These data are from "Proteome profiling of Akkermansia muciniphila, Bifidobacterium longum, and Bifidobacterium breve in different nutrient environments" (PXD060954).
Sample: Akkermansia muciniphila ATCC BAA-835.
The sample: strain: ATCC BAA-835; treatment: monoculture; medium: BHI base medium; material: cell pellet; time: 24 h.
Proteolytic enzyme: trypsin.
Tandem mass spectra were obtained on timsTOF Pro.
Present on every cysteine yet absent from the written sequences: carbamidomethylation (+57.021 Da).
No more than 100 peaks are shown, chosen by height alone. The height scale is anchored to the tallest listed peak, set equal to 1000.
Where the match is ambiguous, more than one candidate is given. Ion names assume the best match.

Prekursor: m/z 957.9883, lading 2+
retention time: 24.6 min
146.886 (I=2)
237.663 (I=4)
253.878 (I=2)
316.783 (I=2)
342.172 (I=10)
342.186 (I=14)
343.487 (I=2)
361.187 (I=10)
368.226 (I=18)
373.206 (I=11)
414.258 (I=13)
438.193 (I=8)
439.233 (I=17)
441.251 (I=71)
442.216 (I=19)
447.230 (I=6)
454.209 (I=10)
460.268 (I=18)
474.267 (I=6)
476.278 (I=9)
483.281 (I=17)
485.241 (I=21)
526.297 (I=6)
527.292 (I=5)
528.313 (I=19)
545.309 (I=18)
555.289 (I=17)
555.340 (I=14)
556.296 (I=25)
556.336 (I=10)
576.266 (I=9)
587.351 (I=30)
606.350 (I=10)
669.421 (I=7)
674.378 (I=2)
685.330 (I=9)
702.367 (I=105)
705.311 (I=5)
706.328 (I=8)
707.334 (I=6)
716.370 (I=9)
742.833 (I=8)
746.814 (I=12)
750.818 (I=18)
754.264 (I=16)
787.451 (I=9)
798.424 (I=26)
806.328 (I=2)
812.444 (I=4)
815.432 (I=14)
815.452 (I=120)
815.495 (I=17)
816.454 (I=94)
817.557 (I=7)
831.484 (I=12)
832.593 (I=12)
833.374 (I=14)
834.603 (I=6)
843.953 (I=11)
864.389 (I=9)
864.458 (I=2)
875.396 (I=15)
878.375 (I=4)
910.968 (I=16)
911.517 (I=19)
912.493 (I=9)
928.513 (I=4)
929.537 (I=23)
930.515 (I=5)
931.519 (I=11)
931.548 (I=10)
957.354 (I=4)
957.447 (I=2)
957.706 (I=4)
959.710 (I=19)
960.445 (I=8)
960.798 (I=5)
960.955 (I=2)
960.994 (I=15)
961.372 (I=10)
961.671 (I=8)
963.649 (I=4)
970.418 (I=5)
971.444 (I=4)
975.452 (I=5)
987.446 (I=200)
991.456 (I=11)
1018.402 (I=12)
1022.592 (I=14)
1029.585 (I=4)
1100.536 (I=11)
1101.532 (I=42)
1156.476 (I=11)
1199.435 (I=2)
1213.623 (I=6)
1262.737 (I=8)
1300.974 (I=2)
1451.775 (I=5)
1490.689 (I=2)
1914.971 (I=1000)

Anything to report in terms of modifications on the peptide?
No, there is none to report.

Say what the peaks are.
447.23	y4
576.27	y5 +E
705.31	y6 +E
833.37	y7 +Q
987.45	y9 +PG
1100.54	y10 +L
1213.62	y11 +L
843.95	y15²⁺
342.19	b3 +PML
441.25	b4 +V
555.29	b5 +N
702.37	b6 +F
815.45	b7 +L
970.42	y9-NH3
685.33	b6-NH3
798.42	b7-NH3
911.52	b8-NH3
787.45	a7
1914.97	prec
361.19	int. VNF
816.45	b7 iso1

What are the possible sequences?
PMLVNFLLPGQEEGNTR - very high, 99%

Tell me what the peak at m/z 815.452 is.
The signal at m/z 815.452 is annotated b7: the first 7 residues (PMLVNFL), charge 1+.

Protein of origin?
Monogalactosyldiacylglycerol synthase (Amuc_0973, B2UQS0), residues 295 to 311.